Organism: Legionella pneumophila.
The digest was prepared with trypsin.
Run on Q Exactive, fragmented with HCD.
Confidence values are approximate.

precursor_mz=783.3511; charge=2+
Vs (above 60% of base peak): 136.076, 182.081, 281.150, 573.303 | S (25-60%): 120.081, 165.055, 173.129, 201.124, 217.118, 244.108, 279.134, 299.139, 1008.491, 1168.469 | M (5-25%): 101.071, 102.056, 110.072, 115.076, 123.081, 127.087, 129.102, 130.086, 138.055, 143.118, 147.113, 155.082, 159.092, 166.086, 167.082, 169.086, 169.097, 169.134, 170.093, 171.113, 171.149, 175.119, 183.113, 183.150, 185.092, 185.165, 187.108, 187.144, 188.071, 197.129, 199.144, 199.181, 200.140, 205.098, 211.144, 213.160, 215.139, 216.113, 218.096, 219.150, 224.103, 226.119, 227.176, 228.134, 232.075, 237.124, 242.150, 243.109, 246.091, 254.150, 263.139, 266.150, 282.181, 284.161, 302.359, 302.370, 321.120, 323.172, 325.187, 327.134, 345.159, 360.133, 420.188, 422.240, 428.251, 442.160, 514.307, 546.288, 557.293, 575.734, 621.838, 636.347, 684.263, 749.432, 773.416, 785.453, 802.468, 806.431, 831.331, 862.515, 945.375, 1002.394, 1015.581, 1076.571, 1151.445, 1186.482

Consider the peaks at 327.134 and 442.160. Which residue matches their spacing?
The gap is 115.026, which matches aspartate (D), residue mass 115.027.

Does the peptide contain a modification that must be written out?
No, there is none to report.

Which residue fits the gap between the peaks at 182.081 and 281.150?
The spacing comes out at 99.069. That corresponds to valine (V), residue mass 99.068.

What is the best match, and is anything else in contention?
YYDGGQFNGPSVVY (almost certain)

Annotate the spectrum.
182.081 (y1), 281.150 (y2), 327.134 (b2), 442.160 (b3), 684.263 (b6), 831.331 (b7), 945.375 (b8), 1002.394 (b9), 1186.482 (b11), 263.139 (y2-H2O), 546.288 (y5-H2O), 1168.469 (b11-H2O), 299.139 (a2), 243.109 (internal-GGQ), 266.150 (internal-PSV-H2O), 284.161 (internal-PSV), 101.071 (Q immonium), 120.081 (F immonium), 136.076 (Y immonium)

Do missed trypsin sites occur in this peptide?
No site was missed.

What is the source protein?
Porin family protein (I8Y58_000766, A0AAN5KPK6), residues 222 to 235; number of other genes with the same peptide: 2.